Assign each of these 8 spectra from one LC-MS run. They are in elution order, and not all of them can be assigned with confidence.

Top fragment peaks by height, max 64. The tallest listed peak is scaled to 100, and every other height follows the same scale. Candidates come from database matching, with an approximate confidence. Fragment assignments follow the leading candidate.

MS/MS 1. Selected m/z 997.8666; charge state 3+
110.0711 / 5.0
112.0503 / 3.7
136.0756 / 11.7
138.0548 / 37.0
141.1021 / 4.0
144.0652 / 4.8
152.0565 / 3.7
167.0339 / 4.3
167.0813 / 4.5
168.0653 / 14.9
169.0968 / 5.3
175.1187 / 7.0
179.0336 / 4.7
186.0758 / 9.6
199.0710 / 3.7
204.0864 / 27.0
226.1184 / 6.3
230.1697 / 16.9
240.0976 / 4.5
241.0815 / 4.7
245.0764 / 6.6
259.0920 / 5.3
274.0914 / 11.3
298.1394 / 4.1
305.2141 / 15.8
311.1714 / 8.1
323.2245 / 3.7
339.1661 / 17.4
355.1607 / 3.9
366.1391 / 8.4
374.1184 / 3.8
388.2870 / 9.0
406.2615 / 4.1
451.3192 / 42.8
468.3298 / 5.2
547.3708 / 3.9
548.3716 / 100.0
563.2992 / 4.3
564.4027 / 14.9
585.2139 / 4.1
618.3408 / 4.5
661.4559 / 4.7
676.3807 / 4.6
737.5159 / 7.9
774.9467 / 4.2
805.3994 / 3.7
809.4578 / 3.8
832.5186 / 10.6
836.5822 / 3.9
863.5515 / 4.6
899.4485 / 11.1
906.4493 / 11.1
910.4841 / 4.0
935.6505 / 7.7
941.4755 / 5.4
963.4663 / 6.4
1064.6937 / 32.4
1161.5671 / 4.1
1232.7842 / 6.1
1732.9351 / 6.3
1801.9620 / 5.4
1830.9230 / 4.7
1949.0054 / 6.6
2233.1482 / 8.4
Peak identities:
451.3192  y1 +K(tmtpro)
548.3716  y2 +P
661.4559  y3 +I
832.5186  y5 +GN
737.5159  b1 +(tmtpro)-K(tmtpro)
836.5822  b2 +V
935.6505  b3 +V
468.3298  b3 2+
1064.6937  b4 +E
1232.7842  b6 +PA
774.9467  b9 2+ +NSD
1830.9230  b11 +S(ph)D
809.4578  b10-H3PO4 2+
1732.9351  b11-H3PO4
910.4841  b12-H3PO4 2+
1949.0054  b13-H3PO4
2233.1482  b16-H3PO4
141.1021  internal-PA-CO
169.0968  internal-PA
298.1394  internal-EPA
305.2141  tag ion
Top candidate: (tmtpro)-K(tmtpro)VVEPANSDS(ph)DSELGNIPK(tmtpro) 90% or (tmtpro)-K(tmtpro)VVEPANS(ph)DSDSELGNIPK(tmtpro) 5%
Positional isomers that this scan does not fully resolve.
Cleavages seen: 11 of 18 | Residues the ladder does not order: P5-A6, N7-D9, S10-D11, S12-L14, G15-N16

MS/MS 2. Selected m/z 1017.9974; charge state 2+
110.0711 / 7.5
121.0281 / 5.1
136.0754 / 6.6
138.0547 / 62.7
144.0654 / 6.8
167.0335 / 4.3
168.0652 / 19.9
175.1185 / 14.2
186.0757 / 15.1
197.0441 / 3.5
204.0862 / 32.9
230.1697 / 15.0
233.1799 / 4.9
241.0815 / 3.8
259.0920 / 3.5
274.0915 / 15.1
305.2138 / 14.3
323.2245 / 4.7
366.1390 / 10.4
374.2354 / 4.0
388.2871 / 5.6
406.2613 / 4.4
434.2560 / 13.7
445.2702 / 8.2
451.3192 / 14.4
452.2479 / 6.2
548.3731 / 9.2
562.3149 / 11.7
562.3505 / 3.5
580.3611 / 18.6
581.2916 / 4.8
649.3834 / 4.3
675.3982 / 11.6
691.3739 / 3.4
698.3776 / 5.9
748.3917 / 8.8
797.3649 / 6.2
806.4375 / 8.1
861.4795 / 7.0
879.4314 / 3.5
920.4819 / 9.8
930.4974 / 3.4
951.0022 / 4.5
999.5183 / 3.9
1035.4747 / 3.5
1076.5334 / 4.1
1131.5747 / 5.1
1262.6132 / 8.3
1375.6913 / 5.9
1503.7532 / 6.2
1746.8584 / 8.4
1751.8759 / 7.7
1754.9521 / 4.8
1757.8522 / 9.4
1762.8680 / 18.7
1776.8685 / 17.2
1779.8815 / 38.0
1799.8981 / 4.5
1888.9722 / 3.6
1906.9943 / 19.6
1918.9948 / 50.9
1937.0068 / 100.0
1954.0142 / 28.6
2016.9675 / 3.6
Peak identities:
175.1185  y1 +R
691.3739  y7
748.3917  y8 +G
861.4795  y9 +L
434.2560  b1 +(tmtpro)-E
562.3149  b2 +Q
675.3982  b3 +L
806.4375  b4 +M
920.4819  b5 +N
930.4974  y10-H3PO4
1131.5747  y12-H3PO4
1262.6132  y13-H3PO4
1375.6913  y14-H3PO4
1503.7532  y15-H3PO4
1076.5334  b7-H3PO4
406.2613  a1
305.2138  tag ion
Top candidate: (tmtpro)-EQLMNSS(ph)LGSGTASLR 75% or (tmtpro)-EQLMNS(ph)SLGSGTASLR 20%
Positional isomers that this scan does not fully resolve.

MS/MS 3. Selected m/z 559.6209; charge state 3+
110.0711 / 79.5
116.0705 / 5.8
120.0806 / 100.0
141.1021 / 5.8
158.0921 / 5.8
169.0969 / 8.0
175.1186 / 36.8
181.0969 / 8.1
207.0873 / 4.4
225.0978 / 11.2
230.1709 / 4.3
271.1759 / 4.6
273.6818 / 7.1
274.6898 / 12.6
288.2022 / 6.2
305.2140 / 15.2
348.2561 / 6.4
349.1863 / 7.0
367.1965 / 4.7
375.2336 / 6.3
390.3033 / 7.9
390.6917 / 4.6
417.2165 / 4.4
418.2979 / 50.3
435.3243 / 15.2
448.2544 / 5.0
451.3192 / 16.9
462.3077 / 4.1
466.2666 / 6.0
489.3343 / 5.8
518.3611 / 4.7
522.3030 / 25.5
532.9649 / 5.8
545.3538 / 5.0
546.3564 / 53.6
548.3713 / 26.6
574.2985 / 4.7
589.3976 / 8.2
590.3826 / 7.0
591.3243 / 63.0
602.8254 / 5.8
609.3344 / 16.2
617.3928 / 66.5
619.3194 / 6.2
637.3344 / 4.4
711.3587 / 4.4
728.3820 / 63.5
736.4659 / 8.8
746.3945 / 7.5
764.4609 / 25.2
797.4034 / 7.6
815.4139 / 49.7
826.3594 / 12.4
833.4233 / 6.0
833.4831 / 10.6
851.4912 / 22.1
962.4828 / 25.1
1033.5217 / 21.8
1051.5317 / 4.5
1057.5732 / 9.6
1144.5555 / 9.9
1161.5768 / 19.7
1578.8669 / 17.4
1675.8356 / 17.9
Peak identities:
175.1186  y1 +R
288.2022  y2 +I
375.2336  y3 +S
522.3030  y4 +F
826.3594  y6 +HS(ph)
418.2979  b1 +(tmtpro)-L
546.3564  b2 +Q
617.3928  b3 +A
764.4609  b4 +F
851.4912  b5 +S
158.0921  y1-NH3
271.1759  y2-NH3
591.3243  y5-H3PO4
728.3820  y6-H3PO4
815.4139  y7-H3PO4
962.4828  y8-H3PO4
1033.5217  y9-H3PO4
1161.5768  y10-H3PO4
833.4831  b5-H2O
1057.5732  b7-H3PO4
602.8254  b8-H3PO4 2+
390.3033  a1
518.3611  a2
589.3976  a3
736.4659  a4
207.0873  internal-SH-H2O
225.0978  internal-SH
110.0711  imm H
120.0806  imm F
305.2140  tag ion
Top candidate: (tmtpro)-LQAFSHS(ph)FSIR 99%
Cleavages seen: 9 of 10 | Residues the ladder does not order: H6-S7

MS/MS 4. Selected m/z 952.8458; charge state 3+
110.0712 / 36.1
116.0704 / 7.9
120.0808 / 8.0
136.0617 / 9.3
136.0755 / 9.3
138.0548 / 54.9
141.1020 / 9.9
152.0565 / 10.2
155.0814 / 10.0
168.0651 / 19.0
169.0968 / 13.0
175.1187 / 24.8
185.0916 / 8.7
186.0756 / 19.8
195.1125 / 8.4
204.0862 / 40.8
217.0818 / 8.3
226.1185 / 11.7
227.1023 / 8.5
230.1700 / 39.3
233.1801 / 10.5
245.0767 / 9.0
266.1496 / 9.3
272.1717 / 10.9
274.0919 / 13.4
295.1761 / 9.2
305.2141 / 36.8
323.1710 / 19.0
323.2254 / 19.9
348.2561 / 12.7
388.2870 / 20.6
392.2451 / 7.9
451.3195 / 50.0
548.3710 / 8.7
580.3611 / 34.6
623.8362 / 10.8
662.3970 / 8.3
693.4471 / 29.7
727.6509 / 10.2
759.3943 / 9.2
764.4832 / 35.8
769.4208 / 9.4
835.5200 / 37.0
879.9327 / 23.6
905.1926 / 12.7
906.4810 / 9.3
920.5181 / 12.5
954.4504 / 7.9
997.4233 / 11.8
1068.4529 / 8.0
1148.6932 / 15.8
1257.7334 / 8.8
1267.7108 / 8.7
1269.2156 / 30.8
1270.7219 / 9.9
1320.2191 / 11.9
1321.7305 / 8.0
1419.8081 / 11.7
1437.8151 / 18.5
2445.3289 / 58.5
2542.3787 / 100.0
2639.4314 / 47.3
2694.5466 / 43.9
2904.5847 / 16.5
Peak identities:
451.3195  y1 +K(tmtpro)
580.3611  y2 +E
693.4471  y3 +L
764.4832  y4 +A
835.5200  y5 +A
1321.7305  y9
623.8362  b6 2+
1257.7334  y9-CH4SO
1148.6932  b6-H3PO4
1437.8151  b9-H3PO4
759.3943  b9-H2O 2+
305.2141  tag ion
Top candidate: (tmtpro)-GS(ph)LGK(tmtpro)DTTSPM(ox)ELAALEK(tmtpro) 80% or (tmtpro)-GSLGK(tmtpro)DTTS(ph)PM(ox)ELAALEK(tmtpro) 5%
Positional isomers that this scan does not fully resolve.

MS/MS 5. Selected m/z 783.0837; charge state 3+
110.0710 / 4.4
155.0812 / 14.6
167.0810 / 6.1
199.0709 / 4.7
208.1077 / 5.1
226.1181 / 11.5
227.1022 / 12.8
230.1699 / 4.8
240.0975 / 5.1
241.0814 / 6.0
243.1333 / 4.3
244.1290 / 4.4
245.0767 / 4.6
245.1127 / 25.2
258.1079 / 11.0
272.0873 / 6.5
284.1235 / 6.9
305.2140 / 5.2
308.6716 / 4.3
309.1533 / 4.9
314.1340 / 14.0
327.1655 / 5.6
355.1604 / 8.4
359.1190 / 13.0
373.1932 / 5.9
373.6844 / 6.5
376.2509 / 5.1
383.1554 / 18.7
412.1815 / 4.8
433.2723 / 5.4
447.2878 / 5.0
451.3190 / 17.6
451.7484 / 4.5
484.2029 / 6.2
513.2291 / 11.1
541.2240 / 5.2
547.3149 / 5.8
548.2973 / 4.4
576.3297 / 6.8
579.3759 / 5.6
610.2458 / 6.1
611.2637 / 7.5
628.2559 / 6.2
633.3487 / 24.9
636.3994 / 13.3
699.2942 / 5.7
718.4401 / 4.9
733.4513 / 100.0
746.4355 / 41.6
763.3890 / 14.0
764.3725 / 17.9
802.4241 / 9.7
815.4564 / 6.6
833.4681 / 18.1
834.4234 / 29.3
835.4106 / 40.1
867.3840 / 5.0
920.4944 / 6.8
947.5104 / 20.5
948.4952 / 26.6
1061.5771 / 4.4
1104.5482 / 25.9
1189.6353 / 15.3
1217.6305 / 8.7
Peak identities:
451.3190  y1 +K(tmtpro)
579.3759  y2 +Q
636.3994  y3 +G
733.4513  y4 +P
376.2509  b1 +(tmtpro)-A
447.2878  b2 +A
576.3297  b3 +E
633.3487  b4 +G
746.4355  b5 +I
833.4681  b6 +S
920.4944  b7 +S
815.4564  b6-H2O
1104.5482  b9-H3PO4
1217.6305  b10-H3PO4
718.4401  a5
240.0975  internal-AEG-H2O
258.1079  internal-AEG
305.2140  tag ion
Top candidate: (tmtpro)-AAEGISSDS(ph)LLSVPGQK(tmtpro) 55% or (tmtpro)-AAEGISSDSLLS(ph)VPGQK(tmtpro) 25% or (tmtpro)-AAEGISS(ph)DSLLSVPGQK(tmtpro) 20%
Positional isomers that this scan does not fully resolve.

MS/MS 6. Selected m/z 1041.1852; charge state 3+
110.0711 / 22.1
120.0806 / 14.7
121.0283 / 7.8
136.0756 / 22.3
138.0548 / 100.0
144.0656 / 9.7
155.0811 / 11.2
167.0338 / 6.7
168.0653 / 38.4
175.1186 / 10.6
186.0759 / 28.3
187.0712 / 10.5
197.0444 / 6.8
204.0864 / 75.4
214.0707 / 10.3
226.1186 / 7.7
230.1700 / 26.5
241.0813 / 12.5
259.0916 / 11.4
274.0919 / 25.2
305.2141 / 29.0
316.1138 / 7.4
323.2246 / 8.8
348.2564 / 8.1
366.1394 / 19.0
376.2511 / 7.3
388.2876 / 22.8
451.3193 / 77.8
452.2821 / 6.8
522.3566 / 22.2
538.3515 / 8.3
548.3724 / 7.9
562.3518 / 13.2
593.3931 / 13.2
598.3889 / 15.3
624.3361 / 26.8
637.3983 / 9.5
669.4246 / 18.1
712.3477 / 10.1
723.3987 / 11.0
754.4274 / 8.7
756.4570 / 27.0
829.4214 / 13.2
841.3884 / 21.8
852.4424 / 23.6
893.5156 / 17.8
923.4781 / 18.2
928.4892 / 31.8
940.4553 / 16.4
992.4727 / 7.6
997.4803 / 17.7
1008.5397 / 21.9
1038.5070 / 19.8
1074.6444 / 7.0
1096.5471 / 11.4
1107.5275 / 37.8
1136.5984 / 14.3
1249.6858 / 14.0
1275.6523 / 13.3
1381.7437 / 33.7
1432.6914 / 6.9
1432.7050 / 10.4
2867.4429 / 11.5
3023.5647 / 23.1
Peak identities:
451.3193  y1 +K(tmtpro)
598.3889  y2 +F
669.4246  y3 +A
756.4570  y4 +S
893.5156  y5 +H
1008.5397  y6 +D
1136.5984  y7 +Q
1249.6858  y8 +I
452.2821  b1 +(tmtpro)-F
624.3361  b3 +GD
723.3987  b4 +V
852.4424  b5 +E
923.4781  b6 +A
1038.5070  b7 +D
1107.5275  b8-H3PO4
1432.6914  b11-H3PO4
316.1138  internal-EAD
110.0711  imm H
120.0806  imm F
305.2141  tag ion
Top candidate: (tmtpro)-FGDVEADS(ph)PVEQTIIQDHSAFK(tmtpro) 98%
Cleavages seen: 14 of 21 | Residues the ladder does not order: G2-D3, S8-I14

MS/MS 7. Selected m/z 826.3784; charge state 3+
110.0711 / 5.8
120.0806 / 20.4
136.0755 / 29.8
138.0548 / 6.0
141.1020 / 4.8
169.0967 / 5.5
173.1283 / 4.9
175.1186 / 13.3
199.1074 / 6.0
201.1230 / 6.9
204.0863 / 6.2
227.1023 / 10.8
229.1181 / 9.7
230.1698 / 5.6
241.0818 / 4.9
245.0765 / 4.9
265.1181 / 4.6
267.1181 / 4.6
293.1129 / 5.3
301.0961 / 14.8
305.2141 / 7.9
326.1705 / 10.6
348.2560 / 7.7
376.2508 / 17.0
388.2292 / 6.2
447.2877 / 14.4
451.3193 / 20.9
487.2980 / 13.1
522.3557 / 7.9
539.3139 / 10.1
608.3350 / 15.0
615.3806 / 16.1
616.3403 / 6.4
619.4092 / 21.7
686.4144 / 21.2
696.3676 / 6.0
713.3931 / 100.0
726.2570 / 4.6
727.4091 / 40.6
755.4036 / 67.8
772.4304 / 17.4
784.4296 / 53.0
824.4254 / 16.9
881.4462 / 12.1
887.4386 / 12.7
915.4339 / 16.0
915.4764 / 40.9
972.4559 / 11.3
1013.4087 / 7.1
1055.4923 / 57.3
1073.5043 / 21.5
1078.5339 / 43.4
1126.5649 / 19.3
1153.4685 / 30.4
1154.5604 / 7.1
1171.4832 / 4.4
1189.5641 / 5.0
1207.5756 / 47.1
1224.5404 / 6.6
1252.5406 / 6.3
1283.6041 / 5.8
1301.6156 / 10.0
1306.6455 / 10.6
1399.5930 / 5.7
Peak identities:
175.1186  y1 +R
388.2292  y3 +VN
487.2980  y4 +V
616.3403  y5 +E
713.3931  y6 +P
784.4296  y7 +A
915.4764  y8 +M
1078.5339  y9 +Y
1207.5756  y10 +E
1306.6455  y11 +V
376.2508  b1 +(tmtpro)-A
539.3139  b2 +Y
1013.4087  b5 +S(ph)FC(cam)
1171.4832  b7 +GT
1399.5930  b9 +VE
696.3676  y6-NH3
1189.5641  y10-H2O
608.3350  b3-H3PO4
755.4036  b4-H3PO4
915.4339  b5-H3PO4
972.4559  b6-H3PO4
1073.5043  b7-H3PO4
1153.4685  b7-H2O
1252.5406  b8-H2O
1301.6156  b9-H3PO4
348.2560  a1
141.1020  internal-AP-CO
169.0967  internal-AP
173.1283  internal-TV-CO
199.1074  internal-PE-CO
201.1230  internal-TV
227.1023  internal-PE
229.1181  internal-VE
265.1181  internal-EY-CO
293.1129  internal-EY
326.1705  internal-PEV
120.0806  imm F
136.0755  imm Y
305.2141  tag ion
Top candidate: (tmtpro)-AYS(ph)FC(cam)GTVEYMAPEVVNR 99%
Cleavages seen: 13 of 17 | Residues the ladder does not order: S3-C5, G6-T7, V16-N17

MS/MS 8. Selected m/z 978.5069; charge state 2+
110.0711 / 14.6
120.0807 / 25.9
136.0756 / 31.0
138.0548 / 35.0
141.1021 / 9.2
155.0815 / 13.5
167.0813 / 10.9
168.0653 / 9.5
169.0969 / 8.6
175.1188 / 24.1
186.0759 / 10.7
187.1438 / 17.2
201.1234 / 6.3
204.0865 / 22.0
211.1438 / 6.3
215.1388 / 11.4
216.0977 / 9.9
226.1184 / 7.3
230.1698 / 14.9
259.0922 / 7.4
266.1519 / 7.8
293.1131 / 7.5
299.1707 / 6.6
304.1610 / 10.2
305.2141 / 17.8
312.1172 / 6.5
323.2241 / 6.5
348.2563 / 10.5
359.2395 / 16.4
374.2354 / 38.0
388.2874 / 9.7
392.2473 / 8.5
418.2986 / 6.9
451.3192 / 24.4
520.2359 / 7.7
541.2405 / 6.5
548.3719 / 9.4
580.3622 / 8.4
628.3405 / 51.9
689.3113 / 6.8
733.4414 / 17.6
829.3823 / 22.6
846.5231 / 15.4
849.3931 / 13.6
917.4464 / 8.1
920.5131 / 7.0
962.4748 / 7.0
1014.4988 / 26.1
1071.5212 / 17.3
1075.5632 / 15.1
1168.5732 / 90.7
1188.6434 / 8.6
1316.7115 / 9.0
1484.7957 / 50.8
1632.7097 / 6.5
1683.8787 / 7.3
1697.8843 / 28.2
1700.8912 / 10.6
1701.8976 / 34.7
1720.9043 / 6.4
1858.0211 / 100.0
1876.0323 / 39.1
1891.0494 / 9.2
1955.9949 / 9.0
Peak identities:
175.1188  y1 +R
304.1610  y2 +E
520.2359  y4 +SE
849.3931  y7 +SLE
962.4748  y8 +I
1075.5632  y9 +L
1188.6434  y10 +I
1316.7115  y11 +Q
1484.7957  y13 +PA
1955.9949  parent
305.2141  tag ion
Top candidate: (tmtpro)-S(ph)PAQILISLESEER 90%
Cleavages seen: 9 of 13 | Residues the ladder does not order: P2-A3, S8-E10, S11-E12

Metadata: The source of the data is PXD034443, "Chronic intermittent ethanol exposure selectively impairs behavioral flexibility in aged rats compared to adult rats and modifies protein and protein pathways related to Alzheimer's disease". The analysed material came from Rattus norvegicus. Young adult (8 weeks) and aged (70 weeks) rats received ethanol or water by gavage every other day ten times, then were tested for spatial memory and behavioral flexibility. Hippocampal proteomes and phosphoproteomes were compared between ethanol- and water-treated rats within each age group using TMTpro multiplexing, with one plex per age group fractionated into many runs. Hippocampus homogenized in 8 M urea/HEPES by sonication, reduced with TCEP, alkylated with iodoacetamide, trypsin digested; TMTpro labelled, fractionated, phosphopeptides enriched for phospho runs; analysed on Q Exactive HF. The digesting enzyme was trypsin. MS/MS acquired on Q Exactive HF.